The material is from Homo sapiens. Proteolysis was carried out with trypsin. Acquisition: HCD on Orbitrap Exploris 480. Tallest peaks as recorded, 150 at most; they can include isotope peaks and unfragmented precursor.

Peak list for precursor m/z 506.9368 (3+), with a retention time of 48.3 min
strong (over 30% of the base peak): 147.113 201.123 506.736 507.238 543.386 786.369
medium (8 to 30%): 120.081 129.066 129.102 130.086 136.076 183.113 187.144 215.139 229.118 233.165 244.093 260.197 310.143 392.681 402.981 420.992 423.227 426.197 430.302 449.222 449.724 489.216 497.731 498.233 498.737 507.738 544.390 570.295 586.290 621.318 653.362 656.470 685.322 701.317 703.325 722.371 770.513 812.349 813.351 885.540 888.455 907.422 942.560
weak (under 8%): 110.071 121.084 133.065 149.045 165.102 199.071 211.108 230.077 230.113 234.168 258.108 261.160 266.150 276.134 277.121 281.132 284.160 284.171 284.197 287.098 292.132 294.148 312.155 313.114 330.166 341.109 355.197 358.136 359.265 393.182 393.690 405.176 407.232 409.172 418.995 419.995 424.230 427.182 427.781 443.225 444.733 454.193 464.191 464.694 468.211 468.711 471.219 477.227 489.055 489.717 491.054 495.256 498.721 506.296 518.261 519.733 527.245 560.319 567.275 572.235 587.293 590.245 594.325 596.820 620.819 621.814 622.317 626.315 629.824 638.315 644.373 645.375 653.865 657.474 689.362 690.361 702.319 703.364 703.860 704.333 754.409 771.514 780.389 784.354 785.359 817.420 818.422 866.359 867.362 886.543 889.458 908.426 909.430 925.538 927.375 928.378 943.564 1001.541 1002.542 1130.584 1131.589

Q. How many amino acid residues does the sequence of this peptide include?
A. 12 residues.

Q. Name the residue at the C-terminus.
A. Lysine [K].

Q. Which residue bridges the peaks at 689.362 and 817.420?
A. With a residue mass of 128.059, glutamine (Q) matches the gap of 128.058.

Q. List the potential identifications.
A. {"IFQEIAQELYHK": 0.99}

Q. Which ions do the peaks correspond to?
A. y1+ (147.113); a2+ (233.165); imm. F (120.081); y1-H2O+ (129.102); y1-NH3+ (130.086); y10-NH3++ (621.318); y7+ (888.455); imm. Y (136.076); y9+ (1130.584); b2+ (261.160); y5+ (689.362); y10-H2O++ (620.819); y10++ (629.824); y11++ (703.364); y2+ (284.171); y5+ M+1 (690.361); y6+ (817.420); y8+ (1001.541); y10-NH3++ M+1 (621.814); y7+ M+1 (889.458); y8+ M+1 (1002.542); y6+ M+1 (818.422); b4+ (518.261); imm. H (110.071); a2+ M+1 (234.168); y9+ M+1 (1131.589); imm. F M+1 (121.084); y11++ M+1 (703.860); y4+ (560.319); y7++ (444.733); y10-NH3++ M+2 (622.317)
Likely interfering peptide: AGDNILAVLK [z=2] - b2+ (129.066); b3+ (244.093); y2+ (260.197); b4+ (358.136); y3+ (359.265); y4+ (430.302); b5+ (471.219); y5+ (543.386); y6+ (656.470); b8+ (754.409); y7+ (770.513); y8+ (885.540); y9+ (942.560)